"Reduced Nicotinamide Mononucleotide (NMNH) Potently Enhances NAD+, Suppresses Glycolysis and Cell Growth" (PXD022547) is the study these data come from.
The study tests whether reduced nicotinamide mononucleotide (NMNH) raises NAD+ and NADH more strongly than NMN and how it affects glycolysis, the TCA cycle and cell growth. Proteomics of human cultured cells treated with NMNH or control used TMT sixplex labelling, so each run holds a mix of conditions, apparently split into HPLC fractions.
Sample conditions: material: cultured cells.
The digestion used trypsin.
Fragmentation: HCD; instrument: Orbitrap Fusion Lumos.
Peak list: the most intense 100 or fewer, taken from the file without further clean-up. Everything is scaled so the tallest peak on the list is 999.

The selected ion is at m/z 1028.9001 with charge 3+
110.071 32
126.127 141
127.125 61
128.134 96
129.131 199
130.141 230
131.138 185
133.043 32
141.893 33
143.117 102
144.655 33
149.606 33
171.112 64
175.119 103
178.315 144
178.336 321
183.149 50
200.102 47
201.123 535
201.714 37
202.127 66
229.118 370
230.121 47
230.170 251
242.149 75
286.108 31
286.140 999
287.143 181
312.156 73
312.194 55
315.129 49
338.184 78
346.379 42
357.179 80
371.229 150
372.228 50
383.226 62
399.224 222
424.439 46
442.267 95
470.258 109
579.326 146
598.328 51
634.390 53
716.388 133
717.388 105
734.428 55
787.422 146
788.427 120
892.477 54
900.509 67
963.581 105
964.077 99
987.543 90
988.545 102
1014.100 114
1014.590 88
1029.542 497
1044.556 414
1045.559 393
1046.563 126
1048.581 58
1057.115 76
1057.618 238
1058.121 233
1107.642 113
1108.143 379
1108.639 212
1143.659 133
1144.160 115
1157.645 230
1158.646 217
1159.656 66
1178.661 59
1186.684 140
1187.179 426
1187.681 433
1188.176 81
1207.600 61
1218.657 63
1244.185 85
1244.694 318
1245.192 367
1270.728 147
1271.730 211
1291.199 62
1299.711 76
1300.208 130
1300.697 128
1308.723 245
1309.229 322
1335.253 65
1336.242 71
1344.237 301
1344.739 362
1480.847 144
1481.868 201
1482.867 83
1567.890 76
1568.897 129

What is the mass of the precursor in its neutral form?
With 1.00728 as the proton mass, (m/z − 1.00728) × 3 = 3083.678 Da.

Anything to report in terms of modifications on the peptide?
Yes, record a TMT 6/10/11-plex tag on K13.

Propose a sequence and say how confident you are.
{"DLGLAQDSATSTK[TMT6plex]SPILLGSLAHQIYR": 0.99}

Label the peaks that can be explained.
175.119 [y1]; 338.184 [y2]; 579.326 [y4]; 716.388 [y5]; 787.422 [y6]; 900.509 [y7]; 987.543 [y8]; 1044.556 [y9]; 1157.645 [y10]; 1270.728 [y11]; 1480.847 [y13]; 1567.890 [y14]; 1057.115 [y17^2]; 1107.642 [y18^2]; 1186.684 [y20^2]; 1244.185 [y21^2]; 229.118 [b2]; 286.140 [b3]; 399.224 [b4]; 470.258 [b5]; 598.328 [b6]; 1299.711 [y22-17^2]; 1335.253 [y23-17^2]; 1244.694 [b23-18^2]; 1308.723 [b24-18^2]; 201.123 [a2]; 371.229 [a4]; 442.267 [a5]; 143.117 [int LG-28]; 171.112 [int LG]; 200.102 [int AQ]; 242.149 [int QI]; 315.129 [int AQD]; 110.071 [Imm-H]; 230.170 [cleaved tag]; 126.127 [reporter ion]; 127.125 [reporter ion]; 128.134 [reporter ion]; 129.131 [reporter ion]; 130.141 [reporter ion]; 131.138 [reporter ion]; 202.127 [a2 isotope]; 230.121 [b2 isotope]; 287.143 [b3 isotope]; 717.388 [y5 isotope]; 788.427 [y6 isotope]; 988.545 [y8 isotope]; 1045.559 [y9 isotope]; 1046.563 [y9 2nd isotope]; 1158.646 [y10 isotope]; 1159.656 [y10 2nd isotope]; 1245.192 [b23-18^2 isotope]; 1271.730 [y11 isotope]; 1300.208 [y22-17^2 isotope]; 1309.229 [b24-18^2 isotope]; 1568.897 [y14 isotope]

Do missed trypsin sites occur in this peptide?
Missed cleavage count: 1; located after K13.

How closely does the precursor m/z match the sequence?
Expected m/z 1028.9012; deviation -1.1 ppm.

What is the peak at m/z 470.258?
m/z 470.258, ion b5, the first 5 residues (DLGLA), charge 1+.